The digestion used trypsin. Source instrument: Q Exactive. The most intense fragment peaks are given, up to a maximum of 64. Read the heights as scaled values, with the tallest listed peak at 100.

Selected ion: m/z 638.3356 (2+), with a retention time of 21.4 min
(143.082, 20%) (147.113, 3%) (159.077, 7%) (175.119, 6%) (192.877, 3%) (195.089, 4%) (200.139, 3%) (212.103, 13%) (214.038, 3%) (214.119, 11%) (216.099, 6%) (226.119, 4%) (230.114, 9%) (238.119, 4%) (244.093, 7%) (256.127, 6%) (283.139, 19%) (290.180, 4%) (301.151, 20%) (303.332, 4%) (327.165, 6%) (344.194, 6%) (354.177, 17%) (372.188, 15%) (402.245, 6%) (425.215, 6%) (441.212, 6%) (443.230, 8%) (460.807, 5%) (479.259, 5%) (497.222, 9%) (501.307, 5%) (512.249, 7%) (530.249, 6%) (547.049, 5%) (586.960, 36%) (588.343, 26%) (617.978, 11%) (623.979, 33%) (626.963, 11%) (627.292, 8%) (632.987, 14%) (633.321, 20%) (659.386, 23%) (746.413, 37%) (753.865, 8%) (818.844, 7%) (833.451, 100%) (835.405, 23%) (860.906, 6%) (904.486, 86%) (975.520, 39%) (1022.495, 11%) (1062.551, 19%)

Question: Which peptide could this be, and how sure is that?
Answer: AAASAASSASVQVR
Match confidence: secure, 99%

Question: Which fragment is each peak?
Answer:
mz,ion
175.119,y1
402.245,y3
501.307,y4
588.343,y5
659.386,y6
746.413,y7
833.451,y8
904.486,y9
975.520,y10
1062.551,y11
143.082,b2
214.119,b3
301.151,b4
372.188,b5
443.230,b6
530.249,b7
479.259,y10-18^2
283.139,b4-18
354.177,b5-18
425.215,b6-18
512.249,b7-18
344.194,a5
159.077,internal-AS
212.103,internal-AAS-18
230.114,internal-AAS

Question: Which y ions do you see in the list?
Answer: y1, y3, y4, y5, y6, y7, y8, y9, y10 and y11.

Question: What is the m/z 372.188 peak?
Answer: The ion at m/z 372.188 is b5, corresponding to the first 5 residues (AAASA), charge 1+.

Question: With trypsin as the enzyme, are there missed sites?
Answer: Missed cleavages: none.